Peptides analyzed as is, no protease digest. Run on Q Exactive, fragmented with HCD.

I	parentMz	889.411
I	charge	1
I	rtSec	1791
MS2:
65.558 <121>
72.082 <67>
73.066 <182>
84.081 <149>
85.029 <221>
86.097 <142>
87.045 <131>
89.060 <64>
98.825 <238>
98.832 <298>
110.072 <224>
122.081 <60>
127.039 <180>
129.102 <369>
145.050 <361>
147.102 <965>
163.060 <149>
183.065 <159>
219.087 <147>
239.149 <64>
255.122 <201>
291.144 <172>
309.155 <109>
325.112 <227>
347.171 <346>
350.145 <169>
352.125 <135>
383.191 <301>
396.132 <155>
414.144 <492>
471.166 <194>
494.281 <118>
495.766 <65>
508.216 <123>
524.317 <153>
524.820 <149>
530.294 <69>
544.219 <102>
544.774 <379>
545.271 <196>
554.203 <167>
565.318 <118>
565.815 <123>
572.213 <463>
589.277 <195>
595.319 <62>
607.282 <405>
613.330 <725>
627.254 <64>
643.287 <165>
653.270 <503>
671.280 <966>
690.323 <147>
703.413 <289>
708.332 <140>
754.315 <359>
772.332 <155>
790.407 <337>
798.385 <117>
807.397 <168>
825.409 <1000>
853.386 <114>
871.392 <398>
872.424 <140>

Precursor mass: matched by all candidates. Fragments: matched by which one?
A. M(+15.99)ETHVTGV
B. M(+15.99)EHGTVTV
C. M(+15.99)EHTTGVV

Choice B (M(+15.99)EHGTVTV).

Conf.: confident, 99%
Peak annotations:
72.082: imm(V)
110.072: imm(H)
350.145: b3-CH4SO
414.144: b3
471.166: b4
508.216: b5-CH4SO
544.219: a5
554.203: b5-H2O
572.213: b5
595.319: y6-H2O
607.282: b6-CH4SO
613.330: y6
643.287: a6
653.270: b6-H2O
671.280: b6
708.332: b7-CH4SO
754.315: b7-H2O
772.332: b7
825.409: precursor-CH4SO
871.392: precursor-H2O